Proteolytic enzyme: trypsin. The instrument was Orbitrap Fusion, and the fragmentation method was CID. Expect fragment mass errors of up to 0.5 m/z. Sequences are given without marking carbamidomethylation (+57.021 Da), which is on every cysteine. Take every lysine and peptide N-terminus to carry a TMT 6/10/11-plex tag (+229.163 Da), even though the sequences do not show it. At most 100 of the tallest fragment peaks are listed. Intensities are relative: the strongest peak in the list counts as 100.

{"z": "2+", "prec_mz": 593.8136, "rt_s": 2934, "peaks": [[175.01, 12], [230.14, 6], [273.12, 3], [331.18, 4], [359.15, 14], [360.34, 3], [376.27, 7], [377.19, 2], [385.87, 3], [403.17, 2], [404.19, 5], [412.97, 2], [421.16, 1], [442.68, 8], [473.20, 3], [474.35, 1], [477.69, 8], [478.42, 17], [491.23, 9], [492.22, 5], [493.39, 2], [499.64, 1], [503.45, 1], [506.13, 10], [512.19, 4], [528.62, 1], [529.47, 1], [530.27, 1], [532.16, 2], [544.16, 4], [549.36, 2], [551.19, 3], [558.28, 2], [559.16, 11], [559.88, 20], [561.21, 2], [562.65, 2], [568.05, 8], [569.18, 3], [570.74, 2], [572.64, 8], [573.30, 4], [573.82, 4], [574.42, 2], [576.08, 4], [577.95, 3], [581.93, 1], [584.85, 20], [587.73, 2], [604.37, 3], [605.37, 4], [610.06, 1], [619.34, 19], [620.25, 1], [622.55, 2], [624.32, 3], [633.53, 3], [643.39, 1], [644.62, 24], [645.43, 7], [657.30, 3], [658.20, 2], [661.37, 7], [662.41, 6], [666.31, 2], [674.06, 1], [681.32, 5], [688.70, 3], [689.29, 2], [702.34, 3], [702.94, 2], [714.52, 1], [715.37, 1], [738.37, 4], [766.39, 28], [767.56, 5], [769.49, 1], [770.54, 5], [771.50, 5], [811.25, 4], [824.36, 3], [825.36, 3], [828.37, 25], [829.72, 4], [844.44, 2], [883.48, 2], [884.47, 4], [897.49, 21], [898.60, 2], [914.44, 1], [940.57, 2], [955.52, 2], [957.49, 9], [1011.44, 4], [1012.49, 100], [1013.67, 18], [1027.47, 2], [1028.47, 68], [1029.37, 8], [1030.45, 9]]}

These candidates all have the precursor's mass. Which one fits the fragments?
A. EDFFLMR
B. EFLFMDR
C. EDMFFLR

Answer: B
Match counts for b and y ions: 5 for A, 11 for B and 7 for C.

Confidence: 0.99
Peak labels: y1 at 175.01, y3 at 421.16, y5 at 681.32, y6 at 828.37, b1 at 359.15, b2 at 506.13, b3 at 619.34, b4 at 766.39, b5 at 897.49, b6 at 1012.49, y2-NH3 at 273.12, y3-H2O at 403.17, y3-NH3 at 404.19, y4-NH3 at 551.19, a1 at 331.18, a4 at 738.37, prec-H2O++ at 584.85, b1 M+1 at 360.34, b3 M+1 at 620.25, b4 M+1 at 767.56, b5 M+1 at 898.60, b6 M+1 at 1013.67